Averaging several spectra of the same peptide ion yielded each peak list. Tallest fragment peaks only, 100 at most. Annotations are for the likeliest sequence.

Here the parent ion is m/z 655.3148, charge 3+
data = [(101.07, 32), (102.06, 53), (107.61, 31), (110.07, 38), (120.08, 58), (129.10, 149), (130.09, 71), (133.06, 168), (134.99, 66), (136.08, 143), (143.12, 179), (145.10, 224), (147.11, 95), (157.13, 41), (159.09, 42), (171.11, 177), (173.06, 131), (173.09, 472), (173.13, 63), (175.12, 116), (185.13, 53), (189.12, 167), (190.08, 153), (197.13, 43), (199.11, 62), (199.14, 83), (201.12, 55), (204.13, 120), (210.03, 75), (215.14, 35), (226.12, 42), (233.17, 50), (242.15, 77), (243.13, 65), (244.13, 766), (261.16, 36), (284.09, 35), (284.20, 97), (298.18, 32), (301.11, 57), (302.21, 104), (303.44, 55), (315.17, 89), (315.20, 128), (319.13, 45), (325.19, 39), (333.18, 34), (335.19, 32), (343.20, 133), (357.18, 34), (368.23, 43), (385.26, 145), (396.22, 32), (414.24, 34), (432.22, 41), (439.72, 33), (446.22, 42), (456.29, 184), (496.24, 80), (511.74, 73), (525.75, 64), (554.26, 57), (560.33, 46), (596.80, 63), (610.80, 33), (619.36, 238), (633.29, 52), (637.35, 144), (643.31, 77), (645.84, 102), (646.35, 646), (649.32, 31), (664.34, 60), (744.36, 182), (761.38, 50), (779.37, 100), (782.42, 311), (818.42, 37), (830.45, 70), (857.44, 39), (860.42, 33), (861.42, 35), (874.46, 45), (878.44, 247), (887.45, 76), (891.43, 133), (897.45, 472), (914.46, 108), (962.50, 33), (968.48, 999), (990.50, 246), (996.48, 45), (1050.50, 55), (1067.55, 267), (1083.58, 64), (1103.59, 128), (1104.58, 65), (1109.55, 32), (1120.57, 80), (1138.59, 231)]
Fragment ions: immonium E = 102.06; immonium H = 110.07; immonium F = 120.08; y1-H2O = 129.10; y1-NH3 = 130.09; immonium Y = 136.08; y1 = 147.11; immonium W = 159.09; y2 = 204.13; y3-H2O = 315.17; y3 = 333.18; y4 = 496.24; b11^2 = 525.75; b12^2 = 554.26; b13^2 = 610.80; y5 = 643.31; p-H2O^3 = 649.32; y6 = 744.36; y7 = 857.44; y8-NH3 = 897.45; y8 = 914.46
Hits:
1. GGGTGPHKDGWGITFYEGK (0.90)
Modifications: none
Calculated mass: 1962.9224 Da
Matched intensity: 17%
From protein: Putative glutamine amidotransferase YafJ (yafJ, Q47147)
Location: 26-44
Organism: Escherichia coli
Residues the ladder does not order: G1-W11

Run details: Biological source: Escherichia coli. The spectra were recorded with HCD fragmentation.